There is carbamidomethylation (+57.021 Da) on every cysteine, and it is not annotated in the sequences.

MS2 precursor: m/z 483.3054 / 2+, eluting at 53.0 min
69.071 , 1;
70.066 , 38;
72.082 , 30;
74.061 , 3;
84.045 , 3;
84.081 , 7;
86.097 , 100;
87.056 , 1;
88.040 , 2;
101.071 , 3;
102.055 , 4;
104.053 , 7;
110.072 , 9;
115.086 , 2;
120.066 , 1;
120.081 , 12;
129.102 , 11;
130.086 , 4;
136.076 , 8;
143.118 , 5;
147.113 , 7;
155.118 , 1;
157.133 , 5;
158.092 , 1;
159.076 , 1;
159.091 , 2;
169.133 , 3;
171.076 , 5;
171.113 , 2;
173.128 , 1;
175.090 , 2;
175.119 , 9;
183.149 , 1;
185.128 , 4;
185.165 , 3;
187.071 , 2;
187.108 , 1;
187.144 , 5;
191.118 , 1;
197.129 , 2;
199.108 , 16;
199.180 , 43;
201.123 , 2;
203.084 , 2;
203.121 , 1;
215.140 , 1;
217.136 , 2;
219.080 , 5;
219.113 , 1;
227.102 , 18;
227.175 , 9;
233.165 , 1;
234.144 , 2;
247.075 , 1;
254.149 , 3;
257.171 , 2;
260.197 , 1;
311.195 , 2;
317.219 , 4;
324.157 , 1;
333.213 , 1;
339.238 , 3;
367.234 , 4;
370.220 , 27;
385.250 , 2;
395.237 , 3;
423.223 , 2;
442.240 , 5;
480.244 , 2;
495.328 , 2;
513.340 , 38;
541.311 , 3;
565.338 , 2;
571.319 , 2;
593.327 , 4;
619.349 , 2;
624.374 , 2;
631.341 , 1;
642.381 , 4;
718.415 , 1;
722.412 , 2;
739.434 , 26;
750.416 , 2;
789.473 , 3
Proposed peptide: LLPEPVGLK (confidence 99%)
PTMs: none; Chemical formula: C46H80N10O12; Calculated monoisotopic mass: 964.5957 Da; Error: +0.5 ppm; Matched intensity: 74%; Bonds covered: 6 of 8; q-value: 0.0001; Precursor neutral mass: 964.596 Da; Stretches of unproven order: P5-V6
Matched peaks:
y1: 147.113
y2: 260.197
y3: 317.219
y5: 513.340
y5^2: 257.171
y6: 642.381
y7: 739.434
y7^2: 370.220
b2: 227.175
y1-H2O: 129.102
y1-NH3: 130.086
y6-H2O: 624.374
y7-NH3: 722.412
a2: 199.180
int. GL-CO: 143.118
int. PV-CO: 169.133
int. GL: 171.113
int. PV: 197.129
int. PE-CO: 199.108
int. PE: 227.102
int. PVG: 254.149
int. PEP: 324.157
int. PVGL: 367.234
int. PEPV: 423.223
int. PEPVG: 480.244
int. PEPVGL: 593.327
Imm-P: 70.066
Imm-V: 72.082
Imm-E-H2O: 84.045
Imm-K-NH3: 84.081
Imm-L/I: 86.097
Imm-E: 102.055

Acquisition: The sample analysed here came from Myxococcus xanthus DK 1622. Sample conditions: strain: DK1622 derivative. The sample was digested using trypsin. Instrument | Q Exactive.